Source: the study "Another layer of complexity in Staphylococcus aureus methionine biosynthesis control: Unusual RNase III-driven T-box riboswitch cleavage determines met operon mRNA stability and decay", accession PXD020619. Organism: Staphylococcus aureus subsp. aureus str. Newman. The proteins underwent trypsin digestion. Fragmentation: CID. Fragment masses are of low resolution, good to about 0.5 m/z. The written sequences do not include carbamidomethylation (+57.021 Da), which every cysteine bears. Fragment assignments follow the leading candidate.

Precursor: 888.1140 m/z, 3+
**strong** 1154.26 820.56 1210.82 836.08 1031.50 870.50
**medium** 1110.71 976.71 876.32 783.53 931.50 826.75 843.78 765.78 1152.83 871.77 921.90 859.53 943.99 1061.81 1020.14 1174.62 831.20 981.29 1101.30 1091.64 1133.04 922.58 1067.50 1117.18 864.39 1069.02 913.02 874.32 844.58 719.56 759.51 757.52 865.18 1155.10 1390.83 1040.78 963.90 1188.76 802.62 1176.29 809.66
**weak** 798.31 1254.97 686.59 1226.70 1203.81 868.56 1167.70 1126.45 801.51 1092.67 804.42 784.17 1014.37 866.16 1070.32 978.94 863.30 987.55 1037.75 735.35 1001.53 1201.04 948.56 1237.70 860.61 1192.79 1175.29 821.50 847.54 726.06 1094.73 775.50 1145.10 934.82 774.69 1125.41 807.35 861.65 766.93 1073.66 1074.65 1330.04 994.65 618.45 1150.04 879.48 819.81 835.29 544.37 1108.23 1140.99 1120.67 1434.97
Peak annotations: 618.45 y5 | 820.56 y7 | 976.71 y9 | 1091.64 y10 | 931.50 y16 2+ | 981.29 y17 2+ | 1031.50 y18 2+ | 1110.71 y20 2+ | 1154.26 y21 2+ | 1210.82 y22 2+ | 843.78 b15 2+ | 1152.83 b21 2+ | 821.50 y7 isotope | 1092.67 y10 isotope
First choice: ELLSSATVDQLK[+8.0142]DYDGVTTMQFGK[+8.0142]
Certainty: 99%
Competing matches: none found
Formula: C103[13C]12H184N24[15N]4O41S
Monoisotopic mass: 2661.3178 Da
Precursor mass error: +0.9 ppm
Explained intensity: 28%
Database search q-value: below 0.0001
Residues the ladder does not order: E1-L2, S5-A6, D9-Y14, G16-V17, M20-Q21, F22-K24